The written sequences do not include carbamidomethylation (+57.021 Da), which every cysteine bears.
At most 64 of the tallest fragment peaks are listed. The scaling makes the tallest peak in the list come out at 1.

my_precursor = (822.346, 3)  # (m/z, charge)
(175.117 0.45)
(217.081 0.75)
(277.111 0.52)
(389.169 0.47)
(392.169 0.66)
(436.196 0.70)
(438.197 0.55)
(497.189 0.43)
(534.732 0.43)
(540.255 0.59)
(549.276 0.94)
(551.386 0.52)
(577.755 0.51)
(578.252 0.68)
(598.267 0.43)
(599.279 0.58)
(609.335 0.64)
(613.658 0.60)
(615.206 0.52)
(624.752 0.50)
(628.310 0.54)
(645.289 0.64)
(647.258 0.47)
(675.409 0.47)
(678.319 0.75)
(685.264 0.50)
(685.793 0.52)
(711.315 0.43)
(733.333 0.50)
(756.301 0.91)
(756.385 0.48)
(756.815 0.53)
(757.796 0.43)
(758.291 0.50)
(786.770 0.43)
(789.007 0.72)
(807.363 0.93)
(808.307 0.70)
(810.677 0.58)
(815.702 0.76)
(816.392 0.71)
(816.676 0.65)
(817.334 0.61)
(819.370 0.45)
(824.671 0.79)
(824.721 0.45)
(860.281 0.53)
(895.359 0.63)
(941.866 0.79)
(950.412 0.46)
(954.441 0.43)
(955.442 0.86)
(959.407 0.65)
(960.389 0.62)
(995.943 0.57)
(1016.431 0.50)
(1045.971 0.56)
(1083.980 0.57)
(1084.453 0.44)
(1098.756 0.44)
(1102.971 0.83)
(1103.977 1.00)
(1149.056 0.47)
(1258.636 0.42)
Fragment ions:
- 175.117: y1
- 436.196: y3
- 549.276: y4
- 678.319: y5
- 807.363: y6
- 577.755: y9^2
- 685.793: y11^2
- 959.407: y15^2
- 1102.971: y18^2
- 756.301: b13^2
- 733.333: y12-18^2
- 950.412: y15-18^2
- 647.258: b11-18^2
- 816.676: prec-17^3
- 578.252: y9^2 iso1
Best candidate: EMDTART(ph)PLSEAEFEEIM(ox)NR
Confidence: 70%
Other contenders: EMDTARTPLS(ph)EAEFEEIM(ox)NR (15%); EMDT(ph)ARTPLSEAEFEEIM(ox)NR (15%)
Positional isomers that this scan does not fully resolve.
Protein: Cleavage and polyadenylation specificity factor subunit 6 (CPSF6, Q16630)
Taxon: Homo sapiens

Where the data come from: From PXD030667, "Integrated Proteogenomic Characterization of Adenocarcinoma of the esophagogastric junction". The sample derives from Homo sapiens. Digested with trypsin. These spectra were measured on autoflex.